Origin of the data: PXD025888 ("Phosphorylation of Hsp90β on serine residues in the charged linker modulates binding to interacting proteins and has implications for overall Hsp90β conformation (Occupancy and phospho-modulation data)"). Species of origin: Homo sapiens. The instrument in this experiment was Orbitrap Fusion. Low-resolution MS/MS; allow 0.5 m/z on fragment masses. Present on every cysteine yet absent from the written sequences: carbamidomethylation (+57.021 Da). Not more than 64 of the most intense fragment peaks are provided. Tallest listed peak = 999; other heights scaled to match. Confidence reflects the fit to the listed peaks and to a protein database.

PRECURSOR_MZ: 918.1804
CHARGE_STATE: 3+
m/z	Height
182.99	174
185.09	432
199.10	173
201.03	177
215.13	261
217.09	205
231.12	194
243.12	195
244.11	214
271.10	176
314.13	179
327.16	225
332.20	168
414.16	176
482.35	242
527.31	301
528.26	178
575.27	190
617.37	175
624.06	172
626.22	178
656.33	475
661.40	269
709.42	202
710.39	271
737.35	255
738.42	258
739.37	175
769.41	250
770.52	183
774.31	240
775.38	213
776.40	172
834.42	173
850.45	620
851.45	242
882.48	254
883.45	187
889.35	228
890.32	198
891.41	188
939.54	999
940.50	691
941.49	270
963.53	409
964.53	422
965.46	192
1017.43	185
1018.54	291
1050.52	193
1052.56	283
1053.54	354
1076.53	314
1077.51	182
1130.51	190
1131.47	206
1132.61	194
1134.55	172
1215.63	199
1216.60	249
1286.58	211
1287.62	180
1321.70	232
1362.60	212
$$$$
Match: THSINALLIIGGFEAYLGLLELSAAR(+10) 99%
Formula: C120[13C]6H204N28[15N]4O36
Error: -0.2 ppm
Share of listed intensity explained: 43%
Cleavages seen: 15 of 25
Precursor neutral mass: 2751.519 Da
What each peak is: 185.09 (y1); 327.16 (y3); 414.16 (y4); 527.31 (y5); 656.33 (y6); 769.41 (y7); 882.48 (y8); 939.54 (y9); 1052.56 (y10); 1215.63 (y11); 1286.58 (y12); 737.35 (b7); 850.45 (b8); 963.53 (b9); 482.35 (b9++); 1076.53 (b10); 851.45 (b8 iso1); 940.50 (y9 iso1); 1077.51 (b10 iso1); 1287.62 (y12 iso1)